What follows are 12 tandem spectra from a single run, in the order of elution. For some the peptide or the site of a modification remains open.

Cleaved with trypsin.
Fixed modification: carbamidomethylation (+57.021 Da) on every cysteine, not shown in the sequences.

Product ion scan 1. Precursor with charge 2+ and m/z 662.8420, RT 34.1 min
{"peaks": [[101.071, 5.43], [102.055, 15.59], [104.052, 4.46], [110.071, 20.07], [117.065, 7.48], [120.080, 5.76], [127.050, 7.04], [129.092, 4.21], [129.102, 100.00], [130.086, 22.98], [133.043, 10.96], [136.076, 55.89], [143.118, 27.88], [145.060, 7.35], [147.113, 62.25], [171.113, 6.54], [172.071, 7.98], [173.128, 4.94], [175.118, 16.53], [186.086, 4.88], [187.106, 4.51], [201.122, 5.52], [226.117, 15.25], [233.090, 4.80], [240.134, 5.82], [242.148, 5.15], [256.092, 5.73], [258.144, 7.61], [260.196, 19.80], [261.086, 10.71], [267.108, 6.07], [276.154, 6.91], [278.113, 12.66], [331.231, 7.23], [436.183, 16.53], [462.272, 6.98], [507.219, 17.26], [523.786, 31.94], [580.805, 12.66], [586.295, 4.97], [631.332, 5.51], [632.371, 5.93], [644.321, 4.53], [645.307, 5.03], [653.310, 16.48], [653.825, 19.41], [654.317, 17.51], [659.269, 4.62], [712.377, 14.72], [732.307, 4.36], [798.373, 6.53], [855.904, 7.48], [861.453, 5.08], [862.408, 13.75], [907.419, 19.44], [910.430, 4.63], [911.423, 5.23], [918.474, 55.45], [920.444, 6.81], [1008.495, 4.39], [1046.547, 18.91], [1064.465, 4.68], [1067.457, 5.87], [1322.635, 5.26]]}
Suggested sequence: YNKGNDAVMALK selected as M+1
Match confidence: 0.99
Mods: none
Share of listed intensity explained: 59%
Stretches of unproven order: N5-D6, A7-V8
Annotation:
m/z 147.113: y1
m/z 260.196: y2
m/z 331.231: y3
m/z 462.272: y4
m/z 632.371: y6
m/z 861.453: y8
m/z 918.474: y9
m/z 1046.547: y10
m/z 523.786: y10(2+)
m/z 580.805: y11(2+)
m/z 278.113: b2
m/z 862.408: b8
m/z 1064.465: b10
m/z 129.102: y1-H2O
m/z 130.086: y1-NH3
m/z 261.086: b2-NH3
m/z 653.825: prec-NH3(2+)
m/z 143.118: internal AV-CO
m/z 171.113: internal AV
m/z 172.071: internal GN
m/z 104.052: imm. M
m/z 136.076: imm. Y

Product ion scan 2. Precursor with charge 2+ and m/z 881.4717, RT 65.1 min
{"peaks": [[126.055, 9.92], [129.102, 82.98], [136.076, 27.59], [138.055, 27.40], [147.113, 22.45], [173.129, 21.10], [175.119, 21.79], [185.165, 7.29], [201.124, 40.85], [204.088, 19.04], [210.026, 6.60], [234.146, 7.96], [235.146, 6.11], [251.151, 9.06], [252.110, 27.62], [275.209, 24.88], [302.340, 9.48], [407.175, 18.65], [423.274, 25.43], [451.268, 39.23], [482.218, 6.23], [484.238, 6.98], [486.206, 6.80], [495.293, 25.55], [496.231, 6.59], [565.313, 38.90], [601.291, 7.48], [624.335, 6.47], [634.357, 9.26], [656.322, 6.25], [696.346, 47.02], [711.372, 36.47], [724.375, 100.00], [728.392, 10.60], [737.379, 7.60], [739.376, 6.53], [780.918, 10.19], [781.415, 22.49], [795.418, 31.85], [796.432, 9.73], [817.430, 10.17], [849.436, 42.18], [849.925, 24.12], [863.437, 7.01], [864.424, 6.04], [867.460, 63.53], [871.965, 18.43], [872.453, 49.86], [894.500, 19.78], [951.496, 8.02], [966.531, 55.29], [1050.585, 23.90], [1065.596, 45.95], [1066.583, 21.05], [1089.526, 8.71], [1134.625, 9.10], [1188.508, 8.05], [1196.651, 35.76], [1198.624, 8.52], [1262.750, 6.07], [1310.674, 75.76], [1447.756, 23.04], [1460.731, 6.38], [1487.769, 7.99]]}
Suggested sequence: SLIHNMVVGVSEGYKK selected as M+1
Match confidence: 0.99
Mods: none
Share of listed intensity explained: 77%
Stretches of unproven order: S1-L2, G13-Y14
Annotation:
m/z 147.113: y1
m/z 275.209: y2
m/z 495.293: y4
m/z 624.335: y5
m/z 711.372: y6
m/z 867.460: y8
m/z 966.531: y9
m/z 1065.596: y10
m/z 1196.651: y11
m/z 1310.674: y12
m/z 1447.756: y13
m/z 724.375: y13(2+)
m/z 780.918: y14(2+)
m/z 201.124: b2
m/z 451.268: b4
m/z 565.313: b5
m/z 696.346: b6
m/z 795.418: b7
m/z 894.500: b8
m/z 951.496: b9
m/z 1050.585: b10
m/z 129.102: y1-H2O
m/z 849.436: y8-H2O
m/z 173.129: a2
m/z 423.274: a4
m/z 871.965: prec-H2O(2+)
m/z 872.453: prec-NH3(2+)
m/z 251.151: internal IH
m/z 252.110: internal HN
m/z 482.218: internal HNMV
m/z 136.076: imm. Y
m/z 781.415: y14(2+) 13C

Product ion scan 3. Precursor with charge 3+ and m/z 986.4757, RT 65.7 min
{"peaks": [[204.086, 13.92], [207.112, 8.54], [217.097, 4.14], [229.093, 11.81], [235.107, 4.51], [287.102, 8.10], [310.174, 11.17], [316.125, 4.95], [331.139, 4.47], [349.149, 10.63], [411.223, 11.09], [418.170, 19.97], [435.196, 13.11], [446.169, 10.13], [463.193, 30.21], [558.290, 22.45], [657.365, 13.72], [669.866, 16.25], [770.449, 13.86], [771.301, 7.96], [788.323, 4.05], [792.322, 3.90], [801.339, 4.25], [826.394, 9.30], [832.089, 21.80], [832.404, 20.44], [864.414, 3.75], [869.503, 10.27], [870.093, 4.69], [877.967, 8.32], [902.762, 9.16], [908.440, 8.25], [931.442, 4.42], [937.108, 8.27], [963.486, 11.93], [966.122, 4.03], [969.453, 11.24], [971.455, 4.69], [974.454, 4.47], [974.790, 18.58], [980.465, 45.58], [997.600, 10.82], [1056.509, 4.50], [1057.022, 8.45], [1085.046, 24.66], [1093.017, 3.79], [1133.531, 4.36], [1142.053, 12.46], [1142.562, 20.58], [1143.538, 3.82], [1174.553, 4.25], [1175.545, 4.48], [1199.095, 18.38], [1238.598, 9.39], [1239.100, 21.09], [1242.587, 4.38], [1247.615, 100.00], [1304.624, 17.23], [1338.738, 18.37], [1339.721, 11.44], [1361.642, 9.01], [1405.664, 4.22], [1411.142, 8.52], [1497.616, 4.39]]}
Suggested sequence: FSNNPNNGGEGDRGTTPEDKVIVFTYK selected as M+1
Match confidence: 0.99
Mods: none
Share of listed intensity explained: 71%
Stretches of unproven order: G8-E10, G11-T16, P17-D19
Annotation:
m/z 310.174: y2
m/z 411.223: y3
m/z 558.290: y4
m/z 657.365: y5
m/z 770.449: y6
m/z 869.503: y7
m/z 997.600: y8
m/z 1338.738: y11
m/z 669.866: y11(2+)
m/z 963.486: y17(2+)
m/z 1085.046: y20(2+)
m/z 1142.053: y21(2+)
m/z 1199.095: y22(2+)
m/z 1247.615: y23(2+)
m/z 1304.624: y24(2+)
m/z 870.093: y24(3+)
m/z 1361.642: y25(2+)
m/z 937.108: y26(3+)
m/z 235.107: b2
m/z 349.149: b3
m/z 463.193: b4
m/z 788.323: b7
m/z 1405.664: b26(2+)
m/z 1133.531: y21-NH3(2+)
m/z 1238.598: y23-H2O(2+)
m/z 1239.100: y23-NH3(2+)
m/z 217.097: b2-H2O
m/z 331.139: b3-H2O
m/z 446.169: b4-NH3
m/z 771.301: b7-NH3
m/z 801.339: b16-NH3(2+)
m/z 207.112: a2
m/z 435.196: a4
m/z 980.465: prec-NH3(3+)
m/z 229.093: internal NN
m/z 316.125: internal SNN
m/z 1142.562: y21(2+) 13C

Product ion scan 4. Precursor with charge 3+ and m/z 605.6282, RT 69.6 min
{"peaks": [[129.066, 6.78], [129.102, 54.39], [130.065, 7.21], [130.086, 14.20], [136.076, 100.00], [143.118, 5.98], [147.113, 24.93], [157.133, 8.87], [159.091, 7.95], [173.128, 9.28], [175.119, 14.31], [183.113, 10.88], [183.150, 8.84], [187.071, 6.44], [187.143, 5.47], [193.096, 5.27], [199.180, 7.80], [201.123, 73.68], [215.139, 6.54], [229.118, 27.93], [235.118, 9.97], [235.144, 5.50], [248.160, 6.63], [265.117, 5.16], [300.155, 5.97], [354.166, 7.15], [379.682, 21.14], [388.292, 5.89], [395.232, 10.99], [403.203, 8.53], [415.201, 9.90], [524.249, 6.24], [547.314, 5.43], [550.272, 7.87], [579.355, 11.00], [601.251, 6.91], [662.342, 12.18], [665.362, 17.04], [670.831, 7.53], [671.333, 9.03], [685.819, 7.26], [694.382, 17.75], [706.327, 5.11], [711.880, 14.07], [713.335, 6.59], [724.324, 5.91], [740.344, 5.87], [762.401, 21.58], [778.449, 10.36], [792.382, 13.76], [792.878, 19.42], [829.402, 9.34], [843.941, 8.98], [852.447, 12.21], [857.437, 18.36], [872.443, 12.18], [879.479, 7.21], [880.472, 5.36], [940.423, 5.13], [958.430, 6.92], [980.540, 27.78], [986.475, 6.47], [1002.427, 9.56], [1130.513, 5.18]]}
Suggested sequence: no peptide assigned

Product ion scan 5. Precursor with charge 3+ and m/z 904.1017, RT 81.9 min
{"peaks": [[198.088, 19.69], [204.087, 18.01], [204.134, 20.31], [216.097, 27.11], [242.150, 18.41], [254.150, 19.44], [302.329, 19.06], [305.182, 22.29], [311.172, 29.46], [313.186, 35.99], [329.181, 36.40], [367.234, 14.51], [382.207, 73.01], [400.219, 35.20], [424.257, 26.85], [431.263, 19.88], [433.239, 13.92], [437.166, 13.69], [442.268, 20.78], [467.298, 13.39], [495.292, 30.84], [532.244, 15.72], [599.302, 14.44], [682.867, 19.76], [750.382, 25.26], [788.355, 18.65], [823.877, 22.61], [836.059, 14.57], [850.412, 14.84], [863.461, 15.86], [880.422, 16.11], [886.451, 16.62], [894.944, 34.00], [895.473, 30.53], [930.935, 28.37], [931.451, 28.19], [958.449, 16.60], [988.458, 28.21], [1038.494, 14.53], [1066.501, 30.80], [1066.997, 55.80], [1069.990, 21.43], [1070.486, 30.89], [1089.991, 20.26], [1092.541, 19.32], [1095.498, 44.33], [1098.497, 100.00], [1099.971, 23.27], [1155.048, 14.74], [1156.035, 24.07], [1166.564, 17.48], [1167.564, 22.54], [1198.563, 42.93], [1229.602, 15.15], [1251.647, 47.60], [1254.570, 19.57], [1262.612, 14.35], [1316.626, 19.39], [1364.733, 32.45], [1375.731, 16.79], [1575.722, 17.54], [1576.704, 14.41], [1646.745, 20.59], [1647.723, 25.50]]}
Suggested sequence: ALQSIGYDTIASGDSHNDLGM[Oxidation]IQASK selected as M+2
Match confidence: 0.99
Mods: oxidation on M21
Share of listed intensity explained: 61%
Stretches of unproven order: A1-Q3, S12-D14, N17-D18, G20-I22, A24-K26
Annotation:
m/z 305.182: y3
m/z 433.239: y4
m/z 750.382: y7
m/z 863.461: y8
m/z 1092.541: y10
m/z 1229.602: y11
m/z 1316.626: y12
m/z 1575.722: y15
m/z 788.355: y15(2+)
m/z 1646.745: y16
m/z 823.877: y16(2+)
m/z 880.422: y17(2+)
m/z 930.935: y18(2+)
m/z 988.458: y19(2+)
m/z 1069.990: y20(2+)
m/z 1098.497: y21(2+)
m/z 1155.048: y22(2+)
m/z 1198.563: y23(2+)
m/z 313.186: b3
m/z 400.219: b4
m/z 1066.501: y21-CH4SO(2+)
m/z 1089.991: y21-NH3(2+)
m/z 1166.564: y23-CH4SO(2+)
m/z 382.207: b4-H2O
m/z 495.292: b5-H2O
m/z 931.451: b9-H2O
m/z 198.088: internal QS-H2O
m/z 216.097: internal QS
m/z 242.150: internal LQ
m/z 311.172: internal LQS-H2O
m/z 329.181: internal LQS
m/z 437.166: internal GYDT
m/z 442.268: internal LQSI
m/z 1066.997: y21-CH4SO(2+) 13C
m/z 1070.486: y20(2+) 13C

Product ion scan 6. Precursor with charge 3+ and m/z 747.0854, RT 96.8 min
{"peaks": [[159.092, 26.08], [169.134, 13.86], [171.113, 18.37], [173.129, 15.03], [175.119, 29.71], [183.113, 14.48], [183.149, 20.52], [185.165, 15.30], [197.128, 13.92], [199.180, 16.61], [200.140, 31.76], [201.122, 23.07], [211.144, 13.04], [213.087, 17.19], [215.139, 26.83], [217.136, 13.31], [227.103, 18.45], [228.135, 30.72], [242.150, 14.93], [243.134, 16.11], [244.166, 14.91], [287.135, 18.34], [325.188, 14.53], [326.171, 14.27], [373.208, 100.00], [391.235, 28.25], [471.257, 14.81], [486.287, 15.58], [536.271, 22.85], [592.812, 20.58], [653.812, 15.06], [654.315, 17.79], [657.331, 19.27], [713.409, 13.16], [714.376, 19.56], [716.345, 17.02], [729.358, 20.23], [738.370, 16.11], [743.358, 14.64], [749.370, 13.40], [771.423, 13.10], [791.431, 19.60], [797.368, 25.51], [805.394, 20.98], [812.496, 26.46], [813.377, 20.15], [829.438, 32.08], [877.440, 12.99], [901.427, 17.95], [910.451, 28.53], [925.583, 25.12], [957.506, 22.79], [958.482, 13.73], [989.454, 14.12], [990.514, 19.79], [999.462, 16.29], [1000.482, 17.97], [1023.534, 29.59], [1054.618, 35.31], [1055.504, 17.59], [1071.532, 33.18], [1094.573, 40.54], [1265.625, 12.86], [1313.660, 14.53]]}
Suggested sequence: MGGNRVTIQNLEIVQVIPEK selected as M+1
Match confidence: 0.99
Mods: none
Share of listed intensity explained: 29%
Stretches of unproven order: M1-T7, Q15-V16, P18-K20
Annotation:
m/z 373.208: y3
m/z 486.287: y4
m/z 713.409: y6
m/z 812.496: y7
m/z 925.583: y8
m/z 1054.618: y9
m/z 716.345: b7
m/z 829.438: b8
m/z 957.506: b9
m/z 1071.532: b10
m/z 536.271: b10(2+)
m/z 592.812: b11(2+)
m/z 1313.660: b12
m/z 657.331: b12(2+)

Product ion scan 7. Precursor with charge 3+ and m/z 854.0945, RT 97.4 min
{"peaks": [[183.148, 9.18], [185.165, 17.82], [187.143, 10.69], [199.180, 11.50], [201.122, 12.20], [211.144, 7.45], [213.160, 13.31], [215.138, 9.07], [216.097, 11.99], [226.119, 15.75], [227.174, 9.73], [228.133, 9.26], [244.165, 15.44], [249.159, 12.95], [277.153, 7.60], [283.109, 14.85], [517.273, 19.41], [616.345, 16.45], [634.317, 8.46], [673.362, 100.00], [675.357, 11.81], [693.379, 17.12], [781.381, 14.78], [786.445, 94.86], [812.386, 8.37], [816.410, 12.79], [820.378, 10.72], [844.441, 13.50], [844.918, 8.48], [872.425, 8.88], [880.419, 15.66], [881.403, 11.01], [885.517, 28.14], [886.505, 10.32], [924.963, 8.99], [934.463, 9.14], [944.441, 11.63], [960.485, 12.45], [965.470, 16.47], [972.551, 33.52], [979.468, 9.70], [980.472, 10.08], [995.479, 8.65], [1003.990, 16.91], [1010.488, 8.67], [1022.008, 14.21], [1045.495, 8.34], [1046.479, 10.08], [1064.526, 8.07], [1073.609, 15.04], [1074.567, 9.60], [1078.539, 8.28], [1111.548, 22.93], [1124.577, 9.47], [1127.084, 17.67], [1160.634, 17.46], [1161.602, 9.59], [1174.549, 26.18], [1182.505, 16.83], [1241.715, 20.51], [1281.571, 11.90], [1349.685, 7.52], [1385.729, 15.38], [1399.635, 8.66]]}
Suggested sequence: YKDNIFYTEPGASTSVIGVNIDR selected as M+1
Match confidence: 0.99
Mods: none
Share of listed intensity explained: 52%
Stretches of unproven order: Y1-I5, P10-A12, N20-R23
Annotation:
m/z 517.273: y4
m/z 616.345: y5
m/z 673.362: y6
m/z 786.445: y7
m/z 885.517: y8
m/z 972.551: y9
m/z 1073.609: y10
m/z 1160.634: y11
m/z 1385.729: y14
m/z 693.379: y14(2+)
m/z 634.317: b5
m/z 781.381: b6
m/z 944.441: b7
m/z 1045.495: b8
m/z 1174.549: b9
m/z 1399.635: b12
m/z 1022.008: b19(2+)
m/z 185.165: internal VI-CO
m/z 213.160: internal VI
m/z 216.097: internal GAS
m/z 226.119: internal PGA
m/z 228.133: internal NI

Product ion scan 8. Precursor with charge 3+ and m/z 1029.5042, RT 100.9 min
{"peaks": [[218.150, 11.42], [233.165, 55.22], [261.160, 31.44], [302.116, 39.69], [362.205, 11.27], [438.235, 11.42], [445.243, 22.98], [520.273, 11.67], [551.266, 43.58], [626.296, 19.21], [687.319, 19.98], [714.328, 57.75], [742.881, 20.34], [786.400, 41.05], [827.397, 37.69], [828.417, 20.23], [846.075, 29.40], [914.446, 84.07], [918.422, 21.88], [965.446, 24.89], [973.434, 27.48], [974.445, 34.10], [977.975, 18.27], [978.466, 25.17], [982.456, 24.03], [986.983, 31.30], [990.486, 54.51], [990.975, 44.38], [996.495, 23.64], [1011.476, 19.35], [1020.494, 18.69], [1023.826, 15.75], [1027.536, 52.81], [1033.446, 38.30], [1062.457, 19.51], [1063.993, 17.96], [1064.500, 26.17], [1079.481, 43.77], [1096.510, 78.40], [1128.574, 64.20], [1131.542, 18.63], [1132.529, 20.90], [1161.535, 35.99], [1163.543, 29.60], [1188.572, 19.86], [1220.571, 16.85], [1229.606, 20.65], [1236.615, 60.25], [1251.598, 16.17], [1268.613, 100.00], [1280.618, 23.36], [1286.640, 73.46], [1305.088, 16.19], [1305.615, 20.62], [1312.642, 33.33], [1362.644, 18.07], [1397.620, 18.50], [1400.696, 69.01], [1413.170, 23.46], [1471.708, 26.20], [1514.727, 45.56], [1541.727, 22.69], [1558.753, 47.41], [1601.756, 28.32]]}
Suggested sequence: FITTSPIAQM[Oxidation]PDAEFIRFNAETAGENAK selected as M+1
Match confidence: 0.90
Mods: oxidation on M10
Share of listed intensity explained: 23%
Stretches of unproven order: F1-I2, T4-S5, P6-I7, A8-Q9, P11-N26, A27-K28
Annotation:
m/z 218.150: y2
m/z 990.486: y18(2+)
m/z 1063.993: y19(2+)
m/z 1163.543: y21(2+)
m/z 1268.613: y23(2+)
m/z 1362.644: y25(2+)
m/z 1413.170: y26(2+)
m/z 261.160: b2
m/z 362.205: b3
m/z 1131.542: y21-CH4SO(2+)
m/z 1236.615: y23-CH4SO(2+)
m/z 445.243: b4-H2O
m/z 233.165: a2
m/z 1064.500: y19(2+) 13C

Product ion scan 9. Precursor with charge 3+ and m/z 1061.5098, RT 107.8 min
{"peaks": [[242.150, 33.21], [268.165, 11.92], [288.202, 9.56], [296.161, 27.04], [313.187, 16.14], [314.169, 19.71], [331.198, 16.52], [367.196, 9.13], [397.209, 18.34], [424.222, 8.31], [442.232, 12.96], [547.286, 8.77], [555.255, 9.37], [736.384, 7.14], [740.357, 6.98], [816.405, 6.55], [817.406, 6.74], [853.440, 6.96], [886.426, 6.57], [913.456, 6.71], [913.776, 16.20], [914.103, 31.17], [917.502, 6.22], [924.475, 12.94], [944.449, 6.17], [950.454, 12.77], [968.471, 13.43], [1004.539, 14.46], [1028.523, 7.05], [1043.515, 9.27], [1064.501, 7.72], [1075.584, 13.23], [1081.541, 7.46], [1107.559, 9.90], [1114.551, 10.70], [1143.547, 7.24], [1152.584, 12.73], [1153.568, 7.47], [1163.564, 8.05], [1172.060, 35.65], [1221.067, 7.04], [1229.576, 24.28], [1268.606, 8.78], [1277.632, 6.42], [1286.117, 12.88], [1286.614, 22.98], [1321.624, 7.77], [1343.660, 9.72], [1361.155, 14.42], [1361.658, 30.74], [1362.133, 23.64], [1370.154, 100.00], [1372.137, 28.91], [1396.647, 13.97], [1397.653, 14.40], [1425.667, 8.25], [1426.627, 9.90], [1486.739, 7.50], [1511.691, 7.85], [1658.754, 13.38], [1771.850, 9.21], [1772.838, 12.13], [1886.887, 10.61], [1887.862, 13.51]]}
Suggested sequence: EALQPALDGGTQIDIFDEDIDRVNGMYGK selected as M+2
Match confidence: 0.99
Mods: none
Share of listed intensity explained: 60%
Stretches of unproven order: E1-L3, G10-T11, Q12-I13, E18-D19, I20-D21, R22-N24, G25-M26, Y27-K29
Annotation:
m/z 367.196: y3
m/z 555.255: y5
m/z 924.475: y8
m/z 1152.584: y10
m/z 1396.647: y12
m/z 1511.691: y13
m/z 1658.754: y14
m/z 1771.850: y15
m/z 886.426: y15(2+)
m/z 1886.887: y16
m/z 1064.501: y18(2+)
m/z 1143.547: y20(2+)
m/z 1172.060: y21(2+)
m/z 1229.576: y22(2+)
m/z 1286.117: y23(2+)
m/z 1321.624: y24(2+)
m/z 1370.154: y25(2+)
m/z 314.169: b3
m/z 442.232: b4
m/z 1221.067: y22-NH3(2+)
m/z 1361.155: y25-H2O(2+)
m/z 1361.658: y25-NH3(2+)
m/z 1425.667: y26-NH3(2+)
m/z 296.161: b3-H2O
m/z 424.222: b4-H2O
m/z 1163.564: b12-H2O
m/z 1277.632: b13-NH3
m/z 242.150: internal LQ
m/z 313.187: internal ALQ
m/z 397.209: internal PALD
m/z 1286.614: y23(2+) 13C
m/z 1397.653: y12 13C

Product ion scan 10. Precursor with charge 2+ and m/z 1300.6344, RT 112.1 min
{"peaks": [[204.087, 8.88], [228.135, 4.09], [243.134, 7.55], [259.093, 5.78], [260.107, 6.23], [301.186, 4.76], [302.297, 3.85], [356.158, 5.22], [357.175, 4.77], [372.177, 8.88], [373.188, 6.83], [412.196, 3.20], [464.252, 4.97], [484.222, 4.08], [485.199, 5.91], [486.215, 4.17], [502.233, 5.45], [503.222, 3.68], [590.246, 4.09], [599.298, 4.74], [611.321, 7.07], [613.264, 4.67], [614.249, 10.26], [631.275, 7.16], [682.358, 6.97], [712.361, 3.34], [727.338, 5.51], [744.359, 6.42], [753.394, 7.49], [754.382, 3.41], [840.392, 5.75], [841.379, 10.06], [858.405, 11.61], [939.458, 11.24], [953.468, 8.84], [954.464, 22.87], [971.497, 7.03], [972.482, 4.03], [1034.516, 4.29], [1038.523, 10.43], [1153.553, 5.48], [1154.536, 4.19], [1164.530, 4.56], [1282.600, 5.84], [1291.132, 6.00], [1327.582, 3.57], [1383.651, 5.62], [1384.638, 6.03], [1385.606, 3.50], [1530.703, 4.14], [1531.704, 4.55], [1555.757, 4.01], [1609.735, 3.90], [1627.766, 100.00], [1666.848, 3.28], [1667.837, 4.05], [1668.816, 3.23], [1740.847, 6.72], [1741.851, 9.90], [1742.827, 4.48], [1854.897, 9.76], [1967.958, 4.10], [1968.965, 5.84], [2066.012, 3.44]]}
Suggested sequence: QMLEELNIPFTEDVGEAAFYGPK selected as M+2
Match confidence: 0.99
Mods: none
Share of listed intensity explained: 82%
Stretches of unproven order: Q1-M2, G15-E16, G21-K23
Annotation:
m/z 301.186: y3
m/z 464.252: y4
m/z 611.321: y5
m/z 682.358: y6
m/z 753.394: y7
m/z 939.458: y9
m/z 1038.523: y10
m/z 1153.553: y11
m/z 1282.600: y12
m/z 1383.651: y13
m/z 1530.703: y14
m/z 1627.766: y15
m/z 1740.847: y16
m/z 1854.897: y17
m/z 1967.958: y18
m/z 260.107: b2
m/z 373.188: b3
m/z 502.233: b4
m/z 631.275: b5
m/z 744.359: b6
m/z 858.405: b7
m/z 971.497: b8
m/z 1609.735: y15-H2O
m/z 356.158: b3-NH3
m/z 484.222: b4-H2O
m/z 485.199: b4-NH3
m/z 613.264: b5-H2O
m/z 614.249: b5-NH3
m/z 727.338: b6-NH3
m/z 840.392: b7-H2O
m/z 841.379: b7-NH3
m/z 953.468: b8-H2O
m/z 954.464: b8-NH3
m/z 1291.132: prec-NH3(2+)
m/z 228.135: internal LN
m/z 243.134: internal LE
m/z 259.093: internal EE
m/z 357.175: internal ELN
m/z 372.177: internal LEE
m/z 590.246: internal PFTED
m/z 1531.704: y14 13C
m/z 1741.851: y16 13C
m/z 1968.965: y18 13C

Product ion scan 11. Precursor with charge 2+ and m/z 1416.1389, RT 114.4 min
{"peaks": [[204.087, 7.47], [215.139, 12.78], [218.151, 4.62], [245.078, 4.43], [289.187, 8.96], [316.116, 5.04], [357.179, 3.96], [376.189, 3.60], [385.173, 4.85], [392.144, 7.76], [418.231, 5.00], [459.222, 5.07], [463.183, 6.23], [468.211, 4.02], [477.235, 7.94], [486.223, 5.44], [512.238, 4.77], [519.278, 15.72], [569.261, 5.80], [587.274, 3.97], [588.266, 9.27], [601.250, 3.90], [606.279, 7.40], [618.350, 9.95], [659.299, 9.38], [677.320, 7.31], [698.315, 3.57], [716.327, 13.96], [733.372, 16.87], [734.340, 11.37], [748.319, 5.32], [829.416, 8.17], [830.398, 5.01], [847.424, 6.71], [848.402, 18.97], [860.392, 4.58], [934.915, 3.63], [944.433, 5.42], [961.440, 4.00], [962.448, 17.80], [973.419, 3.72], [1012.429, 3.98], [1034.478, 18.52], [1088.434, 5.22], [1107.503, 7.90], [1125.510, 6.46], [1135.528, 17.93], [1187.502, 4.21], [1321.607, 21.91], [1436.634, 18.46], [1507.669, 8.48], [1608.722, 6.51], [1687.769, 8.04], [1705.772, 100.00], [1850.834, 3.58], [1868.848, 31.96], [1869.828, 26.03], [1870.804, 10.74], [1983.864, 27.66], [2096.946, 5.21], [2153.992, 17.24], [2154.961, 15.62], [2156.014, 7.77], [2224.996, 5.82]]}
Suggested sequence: TLFDEAGLDYPTADWTWDDVTEAAK selected as M+1
Match confidence: 0.99
Mods: none
Share of listed intensity explained: 81%
Stretches of unproven order: T1-L2, F3-D4, A24-K25
Annotation:
m/z 218.151: y2
m/z 289.187: y3
m/z 418.231: y4
m/z 519.278: y5
m/z 618.350: y6
m/z 733.372: y7
m/z 848.402: y8
m/z 1034.478: y9
m/z 1135.528: y10
m/z 1321.607: y11
m/z 1436.634: y12
m/z 1507.669: y13
m/z 1608.722: y14
m/z 1705.772: y15
m/z 1868.848: y16
m/z 934.915: y16(2+)
m/z 1983.864: y17
m/z 2096.946: y18
m/z 2153.992: y19
m/z 2224.996: y20
m/z 215.139: b2
m/z 477.235: b4
m/z 606.279: b5
m/z 677.320: b6
m/z 734.340: b7
m/z 847.424: b8
m/z 962.448: b9
m/z 1125.510: b10
m/z 830.398: y8-H2O
m/z 1687.769: y15-H2O
m/z 1850.834: y16-H2O
m/z 459.222: b4-H2O
m/z 588.266: b5-H2O
m/z 659.299: b6-H2O
m/z 716.327: b7-H2O
m/z 829.416: b8-H2O
m/z 944.433: b9-H2O
m/z 1107.503: b10-H2O
m/z 245.078: internal DE
m/z 316.116: internal DEA
m/z 357.179: internal AGLD
m/z 376.189: internal LFD
m/z 385.173: internal PTAD
m/z 392.144: internal FDE
m/z 463.183: internal FDEA

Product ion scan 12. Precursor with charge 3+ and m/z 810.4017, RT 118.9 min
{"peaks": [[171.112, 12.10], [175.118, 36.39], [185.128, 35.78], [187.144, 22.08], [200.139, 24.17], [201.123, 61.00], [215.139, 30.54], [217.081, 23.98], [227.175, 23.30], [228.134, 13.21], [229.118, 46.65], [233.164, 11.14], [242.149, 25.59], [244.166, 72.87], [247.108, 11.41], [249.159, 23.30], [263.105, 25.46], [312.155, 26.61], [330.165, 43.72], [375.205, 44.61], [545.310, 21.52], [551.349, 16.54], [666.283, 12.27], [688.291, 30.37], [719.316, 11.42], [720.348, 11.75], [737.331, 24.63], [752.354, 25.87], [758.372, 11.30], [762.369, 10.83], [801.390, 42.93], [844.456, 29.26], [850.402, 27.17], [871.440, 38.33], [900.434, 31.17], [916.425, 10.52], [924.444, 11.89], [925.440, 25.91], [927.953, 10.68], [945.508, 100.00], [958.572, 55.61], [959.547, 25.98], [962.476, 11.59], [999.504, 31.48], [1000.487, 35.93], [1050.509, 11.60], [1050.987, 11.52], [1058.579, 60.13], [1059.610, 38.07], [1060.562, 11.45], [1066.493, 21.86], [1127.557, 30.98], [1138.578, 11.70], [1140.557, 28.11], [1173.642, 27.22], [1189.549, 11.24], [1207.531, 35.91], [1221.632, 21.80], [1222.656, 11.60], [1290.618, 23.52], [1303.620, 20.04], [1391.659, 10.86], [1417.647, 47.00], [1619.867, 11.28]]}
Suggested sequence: ADGGFFAAIDNQYITDALAVMPK selected as M+1
Match confidence: 0.90
Mods: none
Share of listed intensity explained: 31%
Stretches of unproven order: A1-A7, D10-Q12, D16-L18, A19-V20, P22-K23
Annotation:
m/z 244.166: y2
m/z 375.205: y3
m/z 545.310: y5
m/z 844.456: y8
m/z 945.508: y9
m/z 1058.579: y10
m/z 1221.632: y11
m/z 666.283: b7
m/z 737.331: b8
m/z 850.402: b9
m/z 1207.531: b12
m/z 719.316: b8-H2O
m/z 1189.549: b12-H2O
m/z 312.155: internal ITD-H2O
m/z 330.165: internal ITD